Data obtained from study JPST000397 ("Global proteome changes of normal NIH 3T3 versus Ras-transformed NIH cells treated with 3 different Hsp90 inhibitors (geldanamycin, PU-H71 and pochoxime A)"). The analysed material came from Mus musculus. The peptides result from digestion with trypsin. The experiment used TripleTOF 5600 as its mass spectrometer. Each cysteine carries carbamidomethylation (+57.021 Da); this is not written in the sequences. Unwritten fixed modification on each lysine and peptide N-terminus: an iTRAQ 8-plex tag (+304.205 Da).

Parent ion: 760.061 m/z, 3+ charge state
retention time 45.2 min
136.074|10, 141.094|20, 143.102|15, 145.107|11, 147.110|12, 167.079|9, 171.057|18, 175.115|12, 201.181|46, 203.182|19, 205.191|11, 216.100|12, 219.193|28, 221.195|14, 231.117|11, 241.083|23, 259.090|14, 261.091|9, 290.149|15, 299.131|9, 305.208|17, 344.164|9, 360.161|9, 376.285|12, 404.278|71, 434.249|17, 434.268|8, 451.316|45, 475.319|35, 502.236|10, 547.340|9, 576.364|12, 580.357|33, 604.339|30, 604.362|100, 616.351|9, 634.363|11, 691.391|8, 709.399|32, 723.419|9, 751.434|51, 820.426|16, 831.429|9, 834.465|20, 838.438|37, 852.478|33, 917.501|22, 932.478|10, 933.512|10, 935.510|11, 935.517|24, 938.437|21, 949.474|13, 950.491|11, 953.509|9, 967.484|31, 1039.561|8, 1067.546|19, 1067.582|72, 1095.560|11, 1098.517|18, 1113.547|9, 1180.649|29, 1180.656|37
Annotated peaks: 241.083 = internal-EE-H2O | 259.090 = internal-EE | 261.091 = internal-ME | 376.285 = a1+ | 404.278 = b1+ | 451.316 = y1+ | 475.319 = b2+ | 576.364 = a3+ | 580.357 = y2+ | 604.362 = b3+ | 691.391 = y3-H2O+ | 709.399 = y3+ | 751.434 = b4+ | 820.426 = y4-H2O+ | 834.465 = b5-H2O+ | 838.438 = y4+ | 852.478 = b5+ | 935.517 = b6-H2O+ | 949.474 = y5-H2O+ | 953.509 = b6+ | 967.484 = y5+ | 1039.561 = a7+ | 1067.582 = b7+ | 1098.517 = y6+ | 1180.649 = b8+
Interpretation: VAEFTTNLMEEEEK, very strong
Mods: only the fixed ones; Monoisotopic mass: 2277.1660 Da; Backbone bonds with an ion: 13 of 13; Protein: Myosin-9 (Myh9, Q8VDD5); Location: 1001-1014; Measured neutral mass: 2277.161 Da; Residues whose order the peaks leave open: none